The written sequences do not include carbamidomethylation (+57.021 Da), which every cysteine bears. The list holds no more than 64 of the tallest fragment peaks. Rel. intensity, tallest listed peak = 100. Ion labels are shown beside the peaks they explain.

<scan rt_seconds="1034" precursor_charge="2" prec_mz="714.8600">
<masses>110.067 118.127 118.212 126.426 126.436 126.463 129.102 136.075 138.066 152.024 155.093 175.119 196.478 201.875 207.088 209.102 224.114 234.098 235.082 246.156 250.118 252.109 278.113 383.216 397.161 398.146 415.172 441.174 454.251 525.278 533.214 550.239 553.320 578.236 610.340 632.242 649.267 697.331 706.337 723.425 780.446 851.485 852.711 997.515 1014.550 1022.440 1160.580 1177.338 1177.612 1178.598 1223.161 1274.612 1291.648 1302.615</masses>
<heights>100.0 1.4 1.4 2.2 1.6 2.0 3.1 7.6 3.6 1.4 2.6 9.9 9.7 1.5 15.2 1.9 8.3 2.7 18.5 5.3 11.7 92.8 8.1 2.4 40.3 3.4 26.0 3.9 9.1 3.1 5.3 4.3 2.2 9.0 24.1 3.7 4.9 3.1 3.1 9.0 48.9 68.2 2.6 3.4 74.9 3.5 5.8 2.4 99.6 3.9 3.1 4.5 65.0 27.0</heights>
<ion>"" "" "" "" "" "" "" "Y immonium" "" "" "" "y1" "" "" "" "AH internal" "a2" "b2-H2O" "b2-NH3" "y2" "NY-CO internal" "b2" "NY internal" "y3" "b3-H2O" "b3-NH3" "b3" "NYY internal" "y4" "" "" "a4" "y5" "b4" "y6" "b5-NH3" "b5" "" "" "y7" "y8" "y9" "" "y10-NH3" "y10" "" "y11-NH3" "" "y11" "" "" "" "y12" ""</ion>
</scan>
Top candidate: HNYYAGLGVAHAR
Confidence: very high
Runners-up: -
Formula: C64H93N21O17; Theoretical neutral mass: 1427.7058 Da; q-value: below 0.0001; Protein: Uncharacterized protein (SMACR_08016, A0A8S8ZWG8); Protein positions: 1015-1027; Observed mass: 1427.705 Da; Order not fixed by the main ion series: none

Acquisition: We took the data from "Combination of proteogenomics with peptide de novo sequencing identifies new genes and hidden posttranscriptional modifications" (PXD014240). The sample comes from Sordaria macrospora. Conditions of this sample: strain: R19027 (wild type); genotype: wild type; genome: PRJNA391581; material: mycelium; time: 7 days; medium: BMM liquid medium; method: trypsin digestion, pH 8. Protein digestion was performed with trypsin.